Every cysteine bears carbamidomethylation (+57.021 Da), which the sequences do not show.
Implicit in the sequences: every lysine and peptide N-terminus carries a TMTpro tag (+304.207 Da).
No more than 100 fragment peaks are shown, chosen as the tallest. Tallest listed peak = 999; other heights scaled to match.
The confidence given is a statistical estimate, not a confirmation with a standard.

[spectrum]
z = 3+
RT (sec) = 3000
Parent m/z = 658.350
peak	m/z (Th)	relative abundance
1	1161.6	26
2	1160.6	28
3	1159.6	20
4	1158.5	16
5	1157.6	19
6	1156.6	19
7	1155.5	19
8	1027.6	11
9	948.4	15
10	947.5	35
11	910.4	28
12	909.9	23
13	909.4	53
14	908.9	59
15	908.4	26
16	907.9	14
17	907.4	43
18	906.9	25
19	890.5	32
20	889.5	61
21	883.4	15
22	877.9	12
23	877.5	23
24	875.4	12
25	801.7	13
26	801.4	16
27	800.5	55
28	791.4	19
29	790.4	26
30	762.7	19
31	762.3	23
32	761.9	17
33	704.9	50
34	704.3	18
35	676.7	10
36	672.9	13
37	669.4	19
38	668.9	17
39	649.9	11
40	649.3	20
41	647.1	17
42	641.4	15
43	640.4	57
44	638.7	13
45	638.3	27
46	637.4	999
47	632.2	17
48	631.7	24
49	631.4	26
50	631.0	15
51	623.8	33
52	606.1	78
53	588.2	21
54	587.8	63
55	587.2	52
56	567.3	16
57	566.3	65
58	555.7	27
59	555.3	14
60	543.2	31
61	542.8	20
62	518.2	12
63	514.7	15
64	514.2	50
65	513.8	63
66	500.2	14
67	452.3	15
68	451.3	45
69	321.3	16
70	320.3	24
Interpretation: NVSGQVHM[+15.9949]YADK 99%
PTMs: oxidation on M8 | Elemental formula: C73[13C]14H139N19[15N]4O26S | Theoretical neutral mass: 1972.0333 Da | Backbone bonds with an ion: 7 of 11 | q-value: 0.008 | Protein match: UvrABC system protein B (uvrB, A0ABY3WVB4) | Taxon: Streptomyces formicae | Precursor neutral mass: 1972.028 Da
Identified fragments: y3+ 637.4; y2+ 566.3; b7++ 513.8; b6+ 889.5; y4+ 800.5; y1+ 451.3; y5+ 947.5; b6+ isotope 890.5; y3+ isotope 638.3; b5+ 790.4; y6++ 542.8; y4+ isotope 801.4; y2+ isotope 567.3; y1+ isotope 452.3; y5+ isotope 948.4

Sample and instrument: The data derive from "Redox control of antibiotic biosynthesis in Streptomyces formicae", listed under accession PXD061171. Sample organism: Streptomyces formicae. The sample: material: whole-cell biomass; medium: SFM agar; time: 5 days growth. For digestion, trypsin was used. Run on Orbitrap Eclipse, fragmented with CID. Fragment masses are of low resolution, good to about 0.5 m/z.